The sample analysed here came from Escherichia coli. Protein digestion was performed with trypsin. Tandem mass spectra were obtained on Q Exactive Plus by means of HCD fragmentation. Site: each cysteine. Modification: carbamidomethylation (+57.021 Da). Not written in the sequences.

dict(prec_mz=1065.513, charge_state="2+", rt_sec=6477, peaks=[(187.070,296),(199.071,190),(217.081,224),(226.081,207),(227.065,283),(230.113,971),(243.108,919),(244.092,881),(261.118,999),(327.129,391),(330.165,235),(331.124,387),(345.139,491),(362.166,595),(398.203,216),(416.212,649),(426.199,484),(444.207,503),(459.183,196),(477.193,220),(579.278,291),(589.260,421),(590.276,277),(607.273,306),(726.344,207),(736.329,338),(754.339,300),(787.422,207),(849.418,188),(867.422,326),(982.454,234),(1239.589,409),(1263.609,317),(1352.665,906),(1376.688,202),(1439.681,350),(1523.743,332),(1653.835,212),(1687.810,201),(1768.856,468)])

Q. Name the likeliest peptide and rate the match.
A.
#1 SGEGLYFIDKELSTLDTQN: 0.98

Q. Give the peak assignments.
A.
internal-GE: 187.070
internal-DT-H2O: 199.071
internal-DT: 217.081
internal-TQ: 230.113
y2-H2O: 243.108
y2-NH3: 244.092
y2: 261.118
internal-ELS: 330.165
b4: 331.124
y3-NH3: 345.139
y3: 362.166
a5: 416.212
b5-H2O: 426.199
b5: 444.207
y4-H2O: 459.183
y4: 477.193
a6: 579.278
b6-H2O: 589.260
y5: 590.276
b6: 607.273
a7: 726.344
b7-H2O: 736.329
b7: 754.339
b8-H2O: 849.418
b8: 867.422
b9: 982.454
b11: 1239.589
y11: 1263.609
b12: 1352.665
y12: 1376.688
y13: 1523.743
b15: 1653.835
b16: 1768.856

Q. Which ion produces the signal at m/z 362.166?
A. m/z 362.166 is labelled y3, which refers to the last 3 residues (TQN), charge 1+.